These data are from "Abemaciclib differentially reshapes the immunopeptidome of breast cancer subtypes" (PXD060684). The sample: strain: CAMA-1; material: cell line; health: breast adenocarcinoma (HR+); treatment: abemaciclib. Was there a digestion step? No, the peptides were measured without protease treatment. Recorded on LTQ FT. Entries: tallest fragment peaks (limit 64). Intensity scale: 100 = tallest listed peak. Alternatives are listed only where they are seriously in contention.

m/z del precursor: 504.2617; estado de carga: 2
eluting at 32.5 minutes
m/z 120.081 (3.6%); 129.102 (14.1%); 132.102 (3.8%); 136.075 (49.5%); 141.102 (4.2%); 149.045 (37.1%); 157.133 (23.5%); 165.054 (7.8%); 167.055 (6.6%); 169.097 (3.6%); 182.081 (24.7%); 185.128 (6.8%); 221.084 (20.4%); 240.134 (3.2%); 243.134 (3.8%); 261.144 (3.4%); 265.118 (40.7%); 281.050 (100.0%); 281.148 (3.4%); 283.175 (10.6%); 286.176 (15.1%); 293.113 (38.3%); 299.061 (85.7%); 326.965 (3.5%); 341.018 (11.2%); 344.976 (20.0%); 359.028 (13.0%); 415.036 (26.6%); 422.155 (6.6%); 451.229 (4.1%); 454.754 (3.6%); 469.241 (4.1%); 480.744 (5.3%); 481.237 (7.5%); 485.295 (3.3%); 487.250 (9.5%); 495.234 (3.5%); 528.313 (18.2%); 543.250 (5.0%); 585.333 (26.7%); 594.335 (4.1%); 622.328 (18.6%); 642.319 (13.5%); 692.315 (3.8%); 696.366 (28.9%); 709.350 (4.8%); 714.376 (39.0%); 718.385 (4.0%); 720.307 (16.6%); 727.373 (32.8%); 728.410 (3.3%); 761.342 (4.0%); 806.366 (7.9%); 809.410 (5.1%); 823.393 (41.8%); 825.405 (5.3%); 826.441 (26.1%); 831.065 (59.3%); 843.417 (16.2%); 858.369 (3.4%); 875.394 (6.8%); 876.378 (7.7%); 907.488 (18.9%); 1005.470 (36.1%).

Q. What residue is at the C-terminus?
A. The residue is tyrosine (Y).

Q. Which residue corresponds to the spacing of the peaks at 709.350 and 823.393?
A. The residue mass of asparagine (N) is 114.043, which matches the gap of 114.043.

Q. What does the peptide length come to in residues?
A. Residue count: 9.

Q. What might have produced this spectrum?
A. ALNDKGQVY
Estimated probability: 99%
Alternatives: none found

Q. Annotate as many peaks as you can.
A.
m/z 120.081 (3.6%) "?"; 129.102 (14.1%) "?"; 132.102 (3.8%) "?"; 136.075 (49.5%) "Imm-Y"; 141.102 (4.2%) "?"; 149.045 (37.1%) "?"; 157.133 (23.5%) "a2"; 165.054 (7.8%) "?"; 167.055 (6.6%) "?"; 169.097 (3.6%) "?"; 182.081 (24.7%) "y1"; 185.128 (6.8%) "b2"; 221.084 (20.4%) "?"; 240.134 (3.2%) "?"; 243.134 (3.8%) "?"; 261.144 (3.4%) "?"; 265.118 (40.7%) "?"; 281.050 (100.0%) "?"; 281.148 (3.4%) "y2"; 283.175 (10.6%) "?"; 286.176 (15.1%) "?"; 293.113 (38.3%) "?"; 299.061 (85.7%) "?"; 326.965 (3.5%) "?"; 341.018 (11.2%) "?"; 344.976 (20.0%) "?"; 359.028 (13.0%) "?"; 415.036 (26.6%) "?"; 422.155 (6.6%) "?"; 451.229 (4.1%) "?"; 454.754 (3.6%) "?"; 469.241 (4.1%) "?"; 480.744 (5.3%) "?"; 481.237 (7.5%) "?"; 485.295 (3.3%) "?"; 487.250 (9.5%) "?"; 495.234 (3.5%) "?"; 528.313 (18.2%) "?"; 543.250 (5.0%) "?"; 585.333 (26.7%) "?"; 594.335 (4.1%) "?"; 622.328 (18.6%) "?"; 642.319 (13.5%) "?"; 692.315 (3.8%) "?"; 696.366 (28.9%) "?"; 709.350 (4.8%) "y6"; 714.376 (39.0%) "?"; 718.385 (4.0%) "?"; 720.307 (16.6%) "?"; 727.373 (32.8%) "b7"; 728.410 (3.3%) "?"; 761.342 (4.0%) "?"; 806.366 (7.9%) "y7-NH3"; 809.410 (5.1%) "b8-NH3"; 823.393 (41.8%) "y7"; 825.405 (5.3%) "?"; 826.441 (26.1%) "b8"; 831.065 (59.3%) "?"; 843.417 (16.2%) "?"; 858.369 (3.4%) "?"; 875.394 (6.8%) "?"; 876.378 (7.7%) "?"; 907.488 (18.9%) "?"; 1005.470 (36.1%) "?".
Probable co-eluting peptide: YEEGPGKNL [z=2] - y1 132.102, b2 293.113, b3 422.155, y5 528.313, y6 585.333, y7 714.376, b7 761.342, y8 843.417, b8 875.394